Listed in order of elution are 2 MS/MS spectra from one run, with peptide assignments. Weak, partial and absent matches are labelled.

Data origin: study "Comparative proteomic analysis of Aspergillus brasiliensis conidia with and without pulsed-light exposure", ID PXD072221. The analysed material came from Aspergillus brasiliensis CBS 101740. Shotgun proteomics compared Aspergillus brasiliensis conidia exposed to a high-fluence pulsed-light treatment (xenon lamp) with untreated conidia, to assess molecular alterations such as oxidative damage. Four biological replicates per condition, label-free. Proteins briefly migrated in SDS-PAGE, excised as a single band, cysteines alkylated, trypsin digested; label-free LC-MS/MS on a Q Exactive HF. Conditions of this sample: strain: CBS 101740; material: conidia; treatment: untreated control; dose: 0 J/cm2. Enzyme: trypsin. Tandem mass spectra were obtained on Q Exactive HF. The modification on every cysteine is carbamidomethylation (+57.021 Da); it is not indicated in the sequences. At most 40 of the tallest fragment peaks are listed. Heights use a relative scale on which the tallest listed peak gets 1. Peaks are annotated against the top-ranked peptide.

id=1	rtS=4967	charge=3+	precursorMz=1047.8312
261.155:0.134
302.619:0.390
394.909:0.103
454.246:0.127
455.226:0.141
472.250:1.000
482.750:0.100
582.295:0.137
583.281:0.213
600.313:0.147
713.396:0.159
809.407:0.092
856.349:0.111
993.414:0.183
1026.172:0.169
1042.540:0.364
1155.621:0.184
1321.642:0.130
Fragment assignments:
- y3 +GGK, 261.155
- y5 +PN, 472.250
- y6 +Q, 600.313
- y7 +L, 713.396
- y10 +SEI, 1042.540
- y11 +I, 1155.621
- y5-NH3, 455.226
- y6-NH3, 583.281
Suggested sequence: SLGPYDYIM[Oxidation]TASGDAN[Deamidated]GANAISEILQPNGGK, very weak, 25%; else SLGPYDYIM[Oxidation]TASGDANGANAISEILQPNGGK as its M+1 isotope, very weak, 25%
Observed mass: 3140.472 Da

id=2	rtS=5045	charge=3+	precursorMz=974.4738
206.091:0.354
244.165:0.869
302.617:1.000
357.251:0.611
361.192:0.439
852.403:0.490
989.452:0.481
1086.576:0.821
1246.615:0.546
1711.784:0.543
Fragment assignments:
- y2 +PK, 244.165
- y3 +L, 357.251
- y9, 1086.576
- y10 +C, 1246.615
Suggested sequence: MSGLGVEWGQNGLTGWCNSQTLWLPK as its M+2 isotope, weak, 55%
Observed mass: 2920.400 Da (M+2 peak)